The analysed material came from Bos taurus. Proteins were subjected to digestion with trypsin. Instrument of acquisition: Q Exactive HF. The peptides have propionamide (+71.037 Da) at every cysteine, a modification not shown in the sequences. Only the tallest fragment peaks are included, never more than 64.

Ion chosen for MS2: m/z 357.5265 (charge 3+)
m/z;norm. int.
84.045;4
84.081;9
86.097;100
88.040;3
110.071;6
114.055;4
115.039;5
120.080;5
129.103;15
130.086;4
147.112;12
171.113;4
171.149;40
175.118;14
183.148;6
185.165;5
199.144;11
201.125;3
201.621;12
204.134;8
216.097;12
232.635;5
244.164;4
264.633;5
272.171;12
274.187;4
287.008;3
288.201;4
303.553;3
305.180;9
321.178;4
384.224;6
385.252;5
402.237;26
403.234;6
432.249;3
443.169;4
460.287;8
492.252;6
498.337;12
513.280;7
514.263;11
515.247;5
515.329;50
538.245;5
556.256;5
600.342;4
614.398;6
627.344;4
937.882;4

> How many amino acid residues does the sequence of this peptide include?
Peptide length = 10 residues.

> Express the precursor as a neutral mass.
Evaluating 3 × (m/z − 1.00728) gives 1069.558 Da.

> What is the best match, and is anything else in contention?
1. M[+15.9949]AHSLIPTGK [almost certain]

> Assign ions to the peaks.
147.112 = y1+ | 204.134 = y2+ | 305.180 = y3+ | 402.237 = y4+ | 201.621 = y4++ | 443.169 = b4+ | 556.256 = b5+ | 129.103 = y1-H2O+ | 130.086 = y1-NH3+ | 384.224 = y4-H2O+ | 492.252 = b5-CH4SO+ | 538.245 = b5-H2O+ | 84.081 = immonium K-NH3 | 86.097 = immonium L/I | 110.071 = immonium H

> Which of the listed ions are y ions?
y1, y2, y3 and y4.

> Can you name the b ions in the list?
b4 and b5.

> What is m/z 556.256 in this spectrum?
The identity of the m/z 556.256 peak is b5+: the first 5 residues (MAHSL), charge 1+.

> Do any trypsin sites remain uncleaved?
None were missed.